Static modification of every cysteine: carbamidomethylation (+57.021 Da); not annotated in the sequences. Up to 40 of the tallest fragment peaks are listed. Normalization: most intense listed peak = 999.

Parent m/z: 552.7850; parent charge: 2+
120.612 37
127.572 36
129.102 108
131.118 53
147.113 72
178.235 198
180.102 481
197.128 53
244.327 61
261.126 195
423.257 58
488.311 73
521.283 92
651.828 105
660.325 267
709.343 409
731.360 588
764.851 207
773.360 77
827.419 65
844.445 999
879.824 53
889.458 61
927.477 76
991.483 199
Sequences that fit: {"IM[Oxidation]LAYNHAR": "high"}
Monoisotopic mass: 1103.5546 Da; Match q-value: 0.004; Measured neutral mass: 1103.555 Da; Stretches of unproven order: Y5-R9
Peak labels:
197.128	b2-CH4SO
261.126	b2
660.325	y5
731.360	y6
827.419	y7-NH3
844.445	y7
927.477	y8-CH4SO
991.483	y8

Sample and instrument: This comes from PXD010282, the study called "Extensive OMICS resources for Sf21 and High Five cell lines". Species in the dataset: Spodoptera frugiperda and Trichoplusia ni. Sample details: strain: High Five; material: cells; extract: tryptic peptides, high pH reversed-phase prefractionated; method: MaxQuant Andromeda peak list, HCD FTMS. Digestion enzyme: trypsin. Note that fragments of known charge are reported as if singly charged.